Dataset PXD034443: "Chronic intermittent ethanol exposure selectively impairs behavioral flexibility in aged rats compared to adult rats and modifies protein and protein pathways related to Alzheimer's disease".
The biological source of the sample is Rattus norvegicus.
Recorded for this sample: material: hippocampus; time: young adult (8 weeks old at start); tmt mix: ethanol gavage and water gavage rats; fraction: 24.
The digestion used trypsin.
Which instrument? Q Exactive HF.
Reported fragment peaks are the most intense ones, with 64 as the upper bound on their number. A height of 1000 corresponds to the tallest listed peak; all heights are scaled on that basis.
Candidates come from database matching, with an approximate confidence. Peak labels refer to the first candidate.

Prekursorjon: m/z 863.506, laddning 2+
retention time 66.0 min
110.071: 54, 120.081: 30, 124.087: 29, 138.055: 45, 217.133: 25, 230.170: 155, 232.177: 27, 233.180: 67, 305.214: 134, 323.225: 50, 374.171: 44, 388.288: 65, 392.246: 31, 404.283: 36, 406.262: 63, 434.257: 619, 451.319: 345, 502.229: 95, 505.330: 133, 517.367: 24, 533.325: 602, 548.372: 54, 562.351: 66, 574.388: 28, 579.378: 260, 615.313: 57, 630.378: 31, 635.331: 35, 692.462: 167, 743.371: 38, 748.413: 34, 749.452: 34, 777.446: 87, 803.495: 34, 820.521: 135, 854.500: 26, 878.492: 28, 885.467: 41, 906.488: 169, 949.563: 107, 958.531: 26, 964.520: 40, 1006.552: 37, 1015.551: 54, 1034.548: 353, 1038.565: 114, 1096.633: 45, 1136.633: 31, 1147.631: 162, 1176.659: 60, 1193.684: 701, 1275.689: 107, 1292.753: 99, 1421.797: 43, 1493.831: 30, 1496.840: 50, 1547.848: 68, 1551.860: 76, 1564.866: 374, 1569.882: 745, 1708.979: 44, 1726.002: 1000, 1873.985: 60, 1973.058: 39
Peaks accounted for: 451.319 [y1 +K[TMTpro]], 579.378 [y2 +Q], 692.462 [y3 +I], 820.521 [y4 +Q], 949.563 [y5 +E], 1096.633 [y6 +F], 1193.684 [y7 +P], 1292.753 [y8 +V], 434.257 [b1 +[TMTpro]-E], 533.325 [b2 +V], 630.378 [b3 +P], 777.446 [b4 +F], 906.488 [b5 +E], 1034.548 [b6 +Q], 1147.631 [b7 +I], 1275.689 [b8 +Q], 562.351 [y2-NH3], 803.495 [y4-NH3], 1176.659 [y7-NH3], 406.262 [a1], 505.330 [a2], 749.452 [a4], 878.492 [a5], 1006.552 [a6], 854.500 [precursor-H2O++], 1726.002 [precursor], 374.171 [int. PFE], 502.229 [int. PFEQ], 615.313 [int. PFEQI], 743.371 [int. PFEQIQ], 120.081 [immonium F], 305.214 [intact tag]
What it could be:
#1 [TMTpro]-EVPFEQIQK[TMTpro] (99%)
PTMs: a TMTpro tag on the N-terminus and a TMTpro tag on K9 | Chemical formula: C67[13C]14H130N14[15N]4O22 | Theoretical neutral mass: 1724.9958 Da | Explained intensity: 69% | Backbone bonds with an ion: 8 of 8 | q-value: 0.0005 | Protein: Synaptotagmin-1 (Syt1, P21707) | Protein positions: 346-354 | Organism: Rattus norvegicus | Measured neutral mass: 1724.997 Da | Order taken from the database: none